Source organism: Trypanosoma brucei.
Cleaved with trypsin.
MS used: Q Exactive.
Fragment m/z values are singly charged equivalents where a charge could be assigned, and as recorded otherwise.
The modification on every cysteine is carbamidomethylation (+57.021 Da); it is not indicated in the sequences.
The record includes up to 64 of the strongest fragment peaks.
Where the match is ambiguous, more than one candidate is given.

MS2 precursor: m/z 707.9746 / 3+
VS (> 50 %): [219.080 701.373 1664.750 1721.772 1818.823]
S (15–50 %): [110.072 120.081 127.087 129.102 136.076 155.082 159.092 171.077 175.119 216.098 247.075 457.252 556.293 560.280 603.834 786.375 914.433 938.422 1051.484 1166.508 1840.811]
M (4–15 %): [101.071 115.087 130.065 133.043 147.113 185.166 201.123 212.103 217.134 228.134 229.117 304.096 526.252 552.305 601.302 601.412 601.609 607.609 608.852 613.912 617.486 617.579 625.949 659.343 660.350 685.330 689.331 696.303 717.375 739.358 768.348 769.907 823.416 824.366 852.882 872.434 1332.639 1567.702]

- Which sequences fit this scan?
  DMGPGPCQIDHQTEFSFR (confidence 99%)

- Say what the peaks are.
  {"imm. Q": 101.071, "imm. H": 110.072, "imm. F": 120.081, "internal GP-CO": 127.087, "imm. C(cam)": 133.043, "internal GP": 155.082, "y1": 175.119, "internal ID-CO": 201.123, "internal GPG": 212.103, "a2": 219.080, "internal ID": 229.117, "b2": 247.075, "b3": 304.096, "y8²⁺": 526.252, "y4": 556.293, "y16³⁺": 625.949, "y5": 685.330, "y6": 786.375, "y13-NH3²⁺": 824.366, "y14-NH3²⁺": 852.882, "y7": 914.433, "y16²⁺": 938.422, "y12": 1567.702, "y13": 1664.750, "y14": 1721.772, "y15": 1818.823}